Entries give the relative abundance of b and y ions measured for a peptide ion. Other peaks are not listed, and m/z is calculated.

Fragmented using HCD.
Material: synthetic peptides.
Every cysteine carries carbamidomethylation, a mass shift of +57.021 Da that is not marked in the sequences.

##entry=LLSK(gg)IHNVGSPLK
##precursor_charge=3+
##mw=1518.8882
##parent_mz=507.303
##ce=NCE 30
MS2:
147.1128 [120] "y1"
227.1754 [90] "b2"
260.1969 [20] "y2"
357.2496 [80] "y3"
426.2403 [30] "y8^2"
482.7823 [30] "y9^2"
501.3031 [90] "y5"
600.3715 [50] "y6"
603.8513 [80] "y10^2"
647.3673 [999] "y11^2"
703.9094 [360] "y12^2"
714.4145 [70] "y7"
851.4734 [130] "y8"
964.5574 [110] "y9"

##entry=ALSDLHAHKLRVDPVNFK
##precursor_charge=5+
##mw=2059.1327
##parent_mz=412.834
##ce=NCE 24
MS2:
147.1128 [146] "y1"
185.1284 [314] "b2"
272.1605 [11] "b3"
294.1812 [135] "y2"
302.6763 [22] "y5^2"
387.1874 [22] "b4"
405.9118 [56] "y10^3"
408.2242 [505] "y3"
451.5981 [34] "y11^3"
475.2771 [112] "y12^3"
486.2722 [146] "b13^3"
487.7745 [22] "y8^2"
507.2926 [45] "y4"
518.6231 [146] "b14^3"
520.9634 [337] "y13^3"
544.3166 [101] "y9^2"
558.6581 [550] "y14^3"
597.0004 [573] "y15^3"
604.3453 [618] "y5"
608.3641 [90] "y10^2"
626.0111 [999] "y16^3"
676.8935 [45] "y11^2"
712.4120 [67] "y12^2"
728.9046 [34] "b13^2"
780.9415 [11] "y13^2"

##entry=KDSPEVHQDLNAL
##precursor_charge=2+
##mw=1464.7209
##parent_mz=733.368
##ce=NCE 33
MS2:
132.1019 [110] "y1"
203.1390 [190] "y2"
244.1292 [330] "b2"
317.1819 [80] "y3"
331.1612 [250] "b3"
397.1956 [60] "b7^2"
405.7089 [40] "y7^2"
461.2249 [110] "b8^2"
518.7383 [999] "b9^2"
557.2566 [130] "b5"
575.2804 [320] "b10^2"
632.3018 [629] "b11^2"
656.3250 [310] "b6"
667.8204 [350] "b12^2"
673.3515 [40] "y6"
793.3839 [500] "b7"
810.4105 [250] "y7"
909.4789 [30] "y8"
921.4424 [100] "b8"
1036.4694 [150] "b9"
1038.5215 [20] "y9"
1149.5535 [100] "b10"
1222.6062 [40] "y11"
1263.5964 [40] "b11"
1337.6332 [20] "y12"

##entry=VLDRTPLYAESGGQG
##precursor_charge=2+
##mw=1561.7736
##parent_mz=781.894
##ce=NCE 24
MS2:
204.0979 [330] "y2"
213.1598 [180] "b2"
261.1194 [300] "y3"
318.1408 [190] "y4"
405.1729 [519] "y5"
515.2900 [170] "b9^2"
534.2155 [160] "y6"
585.3355 [450] "b5"
605.2526 [450] "y7"
623.3273 [300] "b11^2"
651.8381 [210] "b12^2"
680.3488 [140] "b13^2"
744.3781 [370] "b14^2"
768.3159 [340] "y8"
795.4723 [649] "b7"
958.5356 [999] "b8"
978.4527 [200] "y10"
1029.5728 [599] "b9"
1158.6154 [909] "b10"
1245.6473 [430] "b11"
1302.6688 [400] "b12"
1359.6903 [480] "b13"

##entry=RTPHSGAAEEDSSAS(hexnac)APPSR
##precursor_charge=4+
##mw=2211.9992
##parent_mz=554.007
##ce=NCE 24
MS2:
228.6319 [160] "y4^2"
359.2037 [40] "y3"
389.7014 [60] "b8^2"
454.2227 [170] "b9^2"
456.2565 [999] "y4"
518.7440 [210] "b10^2"
527.2936 [260] "y5"
576.2574 [350] "b11^2"
619.7734 [270] "b12^2"
620.2732 [150] "y17^3"
663.2895 [200] "b13^2"
698.8080 [320] "b14^2"

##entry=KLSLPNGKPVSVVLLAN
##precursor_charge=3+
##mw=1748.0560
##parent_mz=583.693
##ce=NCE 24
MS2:
133.0608 [529] "y1"
204.0979 [340] "y2"
242.1863 [10] "b2"
317.1819 [80] "y3"
329.2183 [10] "b3"
430.2660 [30] "y4"
442.3024 [120] "b4"
517.8215 [20] "b10^2"
610.8717 [100] "b12^2"
653.3981 [30] "b6"
660.4059 [470] "b13^2"
710.4196 [10] "b7"
716.9479 [999] "b14^2"
773.4900 [629] "b15^2"
809.0085 [559] "b16^2"
838.5145 [20] "b8"
1034.6357 [20] "b10"

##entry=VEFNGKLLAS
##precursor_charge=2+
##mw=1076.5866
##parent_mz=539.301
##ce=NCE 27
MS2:
106.0499 [170] "y1"
177.0870 [240] "y2"
229.1183 [999] "b2"
376.1867 [60] "b3"
425.2451 [90] "y8^2"
490.2296 [20] "b4"
588.3715 [170] "y6"
675.3461 [40] "b6"
702.4145 [260] "y7"
788.4301 [150] "b7"
849.4828 [799] "y8"
901.5142 [170] "b8"
972.5513 [70] "b9"
978.5255 [160] "y9"

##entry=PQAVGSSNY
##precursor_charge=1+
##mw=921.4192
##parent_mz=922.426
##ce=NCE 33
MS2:
226.1186 [559] "b2"
296.1241 [50] "y2"
297.1557 [999] "b3"
383.1561 [40] "y3"
396.2242 [340] "b4"
453.2456 [40] "b5"
527.2096 [20] "y5"
540.2776 [50] "b6"
626.2780 [100] "y6"
627.3097 [30] "b7"
697.3151 [50] "y7"
741.3526 [50] "b8"

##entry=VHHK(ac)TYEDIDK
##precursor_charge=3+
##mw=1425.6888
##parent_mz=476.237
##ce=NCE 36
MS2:
147.1128 [569] "y1"
237.1346 [370] "b2"
262.1397 [999] "y2"
272.6532 [100] "b4^2"
323.1770 [180] "b5^2"
374.1935 [509] "b3"
375.2238 [340] "y3"
404.7086 [50] "b6^2"
469.2299 [50] "b7^2"
490.2508 [370] "y4"
526.7434 [100] "b8^2"
527.2586 [30] "y8^2"
544.2991 [190] "b4"
595.7880 [80] "y9^2"
619.2933 [340] "y5"
645.3467 [150] "b5"
664.3175 [20] "y10^2"
782.3567 [240] "y6"
808.4100 [20] "b6"
883.4044 [100] "y7"
937.4526 [20] "b7"
1052.4796 [80] "b8"
1053.5099 [80] "y8"

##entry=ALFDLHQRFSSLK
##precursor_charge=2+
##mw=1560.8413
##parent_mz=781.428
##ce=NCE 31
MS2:
147.1128 [428] "y1"
185.1284 [571] "b2"
260.1969 [143] "y2"
347.2289 [285] "y3"
434.2609 [143] "y4"
447.2238 [428] "b4"
501.7776 [285] "y8^2"
558.3196 [999] "y9^2"
608.3171 [285] "b10^2"
615.8331 [285] "y10^2"
651.8331 [571] "b11^2"
689.3673 [856] "y11^2"
697.3668 [285] "b6"
708.3751 [285] "b12^2"
737.4304 [428] "y6"
745.9094 [143] "y12^2"
865.4890 [571] "y7"
1002.5479 [856] "y8"
1115.6320 [285] "y9"
1230.6589 [285] "y10"
1377.7274 [285] "y11"